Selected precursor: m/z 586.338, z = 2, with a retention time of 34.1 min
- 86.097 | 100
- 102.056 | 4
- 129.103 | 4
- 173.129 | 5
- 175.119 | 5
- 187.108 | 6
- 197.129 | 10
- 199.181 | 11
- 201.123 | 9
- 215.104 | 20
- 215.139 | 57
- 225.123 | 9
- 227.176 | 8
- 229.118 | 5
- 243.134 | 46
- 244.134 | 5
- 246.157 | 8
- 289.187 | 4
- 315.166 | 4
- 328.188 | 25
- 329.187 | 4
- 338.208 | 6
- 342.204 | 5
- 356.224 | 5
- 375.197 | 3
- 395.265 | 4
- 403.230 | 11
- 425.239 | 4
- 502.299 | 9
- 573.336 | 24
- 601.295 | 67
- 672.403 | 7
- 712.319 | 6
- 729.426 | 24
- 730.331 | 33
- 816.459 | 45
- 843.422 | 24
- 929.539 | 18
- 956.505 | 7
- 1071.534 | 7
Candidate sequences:
- ELLSGVAVNAAK, probability 0.99
Mods: none | Molecular formula: C51H90N14O17 | Calculated mass: 1170.6608 Da | Protein match: Transcription antitermination protein NusB (nusB, Q7N0J0) | Residues: 50-61 | Residues whose order the peaks leave open: E1-L2, A10-K12
Identified fragments:
86.10,L/I immonium
215.14,a2
243.13,b2
816.46,y9
573.34,y6
729.43,y8
929.54,y10
199.18,internal LL-CO
403.23,y4
201.12,y2-NH3
502.30,y5
225.12,b2-H2O
227.18,internal LL
672.40,y7
338.21,b3-H2O
244.13,internal SGV
289.19,y3
102.06,a1
425.24,b4-H2O
129.10,y1-H2O
315.17,internal SGVA
Another precursor seems to contribute: VDLLEPEEAR, charge 2, m/z 585.80; its peaks: y1 175.12, b2 215.10, y2 246.16, b3 328.19, y3 375.20, y5 601.30, y6 730.33, y7 843.42, y8 956.51, y9 1071.53

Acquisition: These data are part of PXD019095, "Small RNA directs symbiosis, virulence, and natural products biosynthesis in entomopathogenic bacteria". Derived from Photorhabdus laumondii. Proteolysis: trypsin. Recorded on Q Exactive.